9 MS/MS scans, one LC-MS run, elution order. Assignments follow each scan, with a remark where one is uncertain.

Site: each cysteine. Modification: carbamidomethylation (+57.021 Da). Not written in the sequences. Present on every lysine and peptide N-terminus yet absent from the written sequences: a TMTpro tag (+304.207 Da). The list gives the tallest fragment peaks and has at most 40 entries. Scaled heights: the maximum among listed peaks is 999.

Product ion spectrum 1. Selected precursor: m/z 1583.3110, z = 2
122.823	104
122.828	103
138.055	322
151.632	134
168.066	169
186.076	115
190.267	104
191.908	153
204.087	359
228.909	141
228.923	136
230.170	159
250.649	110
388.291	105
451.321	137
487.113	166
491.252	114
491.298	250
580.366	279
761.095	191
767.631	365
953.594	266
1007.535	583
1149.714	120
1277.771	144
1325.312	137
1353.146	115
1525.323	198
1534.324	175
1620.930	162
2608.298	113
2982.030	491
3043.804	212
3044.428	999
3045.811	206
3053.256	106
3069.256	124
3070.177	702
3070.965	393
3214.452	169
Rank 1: DKTPVQSQQPSATT(+79.97)PSGADEK isolated at M+1
Assignment confidence: 0.55
Other candidates: DKTPVQSQQPS(+79.97)ATTPSGADEK isolated at M+1, probability 0.25; DKTPVQSQQPSAT(+79.97)TPSGADEK isolated at M+1, probability 0.10
Peak labels, assuming the first: y1 = 451.321, y2 = 580.366, y7 = 1007.535, b3 = 953.594, b5 = 1149.714, b6 = 1277.771, b9 = 1620.930

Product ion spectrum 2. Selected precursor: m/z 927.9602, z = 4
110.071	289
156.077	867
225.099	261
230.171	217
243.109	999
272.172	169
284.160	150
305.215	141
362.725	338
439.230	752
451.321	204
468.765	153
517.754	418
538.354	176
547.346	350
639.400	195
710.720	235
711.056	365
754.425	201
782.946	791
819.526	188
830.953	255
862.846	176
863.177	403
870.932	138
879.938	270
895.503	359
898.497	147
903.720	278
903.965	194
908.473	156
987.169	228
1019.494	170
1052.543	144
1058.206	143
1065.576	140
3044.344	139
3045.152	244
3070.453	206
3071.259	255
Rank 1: NIEKPTGTDPAGRDS(+79.97)PIQSCQDLTPVSH
Assignment confidence: 0.75
Other candidates: NIEKPTGTDPAGRDSPIQSCQDLT(+79.97)PVSH, probability 0.10
Peak labels, assuming the first: y1 = 156.077, y2 = 243.109, y4 = 439.230, b4^2 = 547.346, b9^2 = 782.946, b12^2 = 895.503, b22^3 = 1019.494, y2-H2O = 225.099, b15-H3PO4^2 = 1065.576, int(PVS) = 284.160, H immonium = 110.071, intact tag = 305.215

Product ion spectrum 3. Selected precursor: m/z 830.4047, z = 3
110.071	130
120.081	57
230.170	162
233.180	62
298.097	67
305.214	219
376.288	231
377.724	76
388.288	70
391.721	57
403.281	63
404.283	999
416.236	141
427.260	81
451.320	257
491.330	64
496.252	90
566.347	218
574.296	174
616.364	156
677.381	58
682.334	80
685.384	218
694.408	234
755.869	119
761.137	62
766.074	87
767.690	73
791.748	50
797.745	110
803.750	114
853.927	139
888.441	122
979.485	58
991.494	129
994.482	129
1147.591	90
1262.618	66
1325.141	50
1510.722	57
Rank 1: VPDS(+79.97)PVFTN(+0.98)GVCHQDK
Assignment confidence: 0.90
PTMs: phosphorylation on S4 and deamidation on N9
Mass error: -1.3 ppm
Peak labels: y1 = 451.320, y2 = 566.347, y3 = 694.408, y4^2 = 416.236, y5 = 991.494, y5^2 = 496.252, y7 = 1147.591, y7^2 = 574.296, y8 = 1262.618, y9^2 = 682.334, y10 = 1510.722, y10^2 = 755.869, y12^2 = 853.927, b1 = 404.283, b3 = 616.364, b6 = 979.485, y3-NH3 = 677.381, y13-H3PO4^2 = 888.441, y15-H3PO4^2 = 994.482, b4-H3PO4 = 685.384, a1 = 376.288, precursor-H3PO4^3 = 797.745, int(CH) = 298.097, H immonium = 110.071, F immonium = 120.081, intact tag = 305.214

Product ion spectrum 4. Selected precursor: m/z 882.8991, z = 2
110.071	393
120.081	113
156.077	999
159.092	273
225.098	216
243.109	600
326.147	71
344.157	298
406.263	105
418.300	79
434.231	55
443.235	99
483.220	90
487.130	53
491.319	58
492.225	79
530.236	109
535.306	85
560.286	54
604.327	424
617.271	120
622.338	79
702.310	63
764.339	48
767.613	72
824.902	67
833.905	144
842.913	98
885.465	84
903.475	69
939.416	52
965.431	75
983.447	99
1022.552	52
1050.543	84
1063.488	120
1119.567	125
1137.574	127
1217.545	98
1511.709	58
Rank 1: TES(+79.97)PTTFSWTSH
Assignment confidence: 0.99
PTMs: phosphorylation on S3
Mass error: +6.1 ppm
Cleavage: one end was not made by the enzyme
Peak labels: y1 = 156.077, y2 = 243.109, y3 = 344.157, y4 = 530.236, y5 = 617.271, y6 = 764.339, y9 = 1063.488, b1 = 406.263, b2 = 535.306, b3 = 702.310, y2-H2O = 225.098, y3-H2O = 326.147, b3-H3PO4 = 604.327, b6-H3PO4 = 903.475, b6-H2O = 983.447, b7-H3PO4 = 1050.543, b8-H3PO4 = 1137.574, b8-H2O = 1217.545, precursor-H3PO4^2 = 833.905, H immonium = 110.071, F immonium = 120.081, W immonium = 159.092

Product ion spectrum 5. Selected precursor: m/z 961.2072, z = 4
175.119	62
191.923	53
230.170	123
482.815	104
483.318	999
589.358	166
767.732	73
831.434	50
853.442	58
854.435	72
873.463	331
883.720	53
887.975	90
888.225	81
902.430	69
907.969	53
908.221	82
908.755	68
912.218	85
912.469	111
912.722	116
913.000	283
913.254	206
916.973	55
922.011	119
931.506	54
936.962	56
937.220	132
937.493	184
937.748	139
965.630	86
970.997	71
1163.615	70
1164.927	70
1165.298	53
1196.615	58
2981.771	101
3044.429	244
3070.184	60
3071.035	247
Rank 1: KLDPDTS(+79.97)DCT(+79.97)PEKDLT(+79.97)PTQCVLR
Assignment confidence: 0.35
Other candidates: KLDPDT(+79.97)SDCT(+79.97)PEKDLT(+79.97)PTQCVLR, probability 0.20
Peak labels, assuming the first: y1 = 175.119, y7 = 873.463, y13^2 = 970.997, b3 = 965.630, b3^2 = 483.318, b5^2 = 589.358, y13-H3PO4^2 = 922.011, b10-H3PO4^2 = 902.430

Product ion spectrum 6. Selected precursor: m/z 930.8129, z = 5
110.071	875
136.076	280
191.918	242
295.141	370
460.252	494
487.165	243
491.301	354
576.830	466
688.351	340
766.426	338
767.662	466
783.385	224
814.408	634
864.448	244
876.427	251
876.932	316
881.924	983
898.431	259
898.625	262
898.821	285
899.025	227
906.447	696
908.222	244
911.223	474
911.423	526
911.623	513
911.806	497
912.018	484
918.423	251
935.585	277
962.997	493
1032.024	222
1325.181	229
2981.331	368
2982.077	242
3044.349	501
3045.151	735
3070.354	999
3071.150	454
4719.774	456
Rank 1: EEGYM(+15.99)LDDSHCVVSDSEAY(+79.97)HLGQEETDWFDKPR isolated at M+1
Assignment confidence: 0.35
Other candidates: EEGYM(+15.99)LDDS(+79.97)HCVVSDSEAYHLGQEETDWFDKPR isolated at M+1, probability 0.05; EEGY(+79.97)M(+15.99)LDDSHCVVSDSEAYHLGQEETDWFDKPR isolated at M+1, probability 0.05
Peak labels, assuming the first: y6^2 = 576.830, y12^2 = 906.447, y13^2 = 962.997, b4 = 783.385, H immonium = 110.071, Y immonium = 136.076

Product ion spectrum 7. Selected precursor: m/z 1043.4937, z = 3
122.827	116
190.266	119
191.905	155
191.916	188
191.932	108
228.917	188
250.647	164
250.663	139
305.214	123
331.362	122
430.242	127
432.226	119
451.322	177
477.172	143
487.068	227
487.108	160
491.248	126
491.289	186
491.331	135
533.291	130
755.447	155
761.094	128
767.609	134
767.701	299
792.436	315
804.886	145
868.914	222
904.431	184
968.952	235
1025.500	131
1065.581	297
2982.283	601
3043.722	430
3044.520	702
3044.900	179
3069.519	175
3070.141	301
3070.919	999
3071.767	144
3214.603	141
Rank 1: HSHTAGGLPESDDQAELPS(+79.97)PPALSMSL
Assignment confidence: 0.45
Other candidates: HSHTAGGLPESDDQAELPSPPALS(+79.97)MSL, probability 0.10
Peak labels, assuming the first: b8 = 1065.581, b8^2 = 533.291, b13^2 = 804.886, b14^2 = 868.914, b15^2 = 904.431, b16^2 = 968.952, b17^2 = 1025.500, intact tag = 305.214

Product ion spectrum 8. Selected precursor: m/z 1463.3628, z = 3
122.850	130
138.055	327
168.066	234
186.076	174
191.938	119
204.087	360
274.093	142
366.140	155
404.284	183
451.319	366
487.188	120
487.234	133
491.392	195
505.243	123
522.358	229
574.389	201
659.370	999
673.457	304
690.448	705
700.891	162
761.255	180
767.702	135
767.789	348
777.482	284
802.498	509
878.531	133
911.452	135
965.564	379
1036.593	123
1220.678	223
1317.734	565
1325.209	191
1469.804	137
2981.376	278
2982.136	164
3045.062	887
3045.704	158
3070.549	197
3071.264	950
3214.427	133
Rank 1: unknown

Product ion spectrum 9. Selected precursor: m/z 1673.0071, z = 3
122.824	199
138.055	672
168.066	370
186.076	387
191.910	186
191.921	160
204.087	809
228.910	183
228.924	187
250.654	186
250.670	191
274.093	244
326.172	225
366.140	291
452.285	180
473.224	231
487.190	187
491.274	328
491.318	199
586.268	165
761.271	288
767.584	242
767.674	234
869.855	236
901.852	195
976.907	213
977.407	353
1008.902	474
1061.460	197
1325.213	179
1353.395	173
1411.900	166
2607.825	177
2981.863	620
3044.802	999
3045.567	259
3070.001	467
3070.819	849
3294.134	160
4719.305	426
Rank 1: FSEMM(+15.99)DHMGGDEDVDLPEVDGADDDS(+79.97)QDS(+79.97)DDEKMPDLE isolated at M+2
Assignment confidence: 0.30
Other candidates: FSEM(+15.99)MDHMGGDEDVDLPEVDGADDDS(+79.97)QDS(+79.97)DDEKMPDLE isolated at M+2, probability 0.30
Peak labels, assuming the first: y4 = 473.224, b1 = 452.285, b6 = 1061.460, b13^2 = 901.852, b15^2 = 1008.902

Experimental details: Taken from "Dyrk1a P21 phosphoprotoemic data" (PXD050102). Organism(s): Mus musculus. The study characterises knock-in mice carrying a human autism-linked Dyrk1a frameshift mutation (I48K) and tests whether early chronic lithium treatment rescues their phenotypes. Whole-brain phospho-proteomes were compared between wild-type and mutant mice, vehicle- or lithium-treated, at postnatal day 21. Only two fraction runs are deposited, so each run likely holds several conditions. Experimental condition: material: whole brain; time: postnatal day 21; extract: phosphopeptide immunoaffinity enrichment. Proteins were proteolysed with trypsin. The instrument was Orbitrap Fusion, and the fragmentation method was HCD.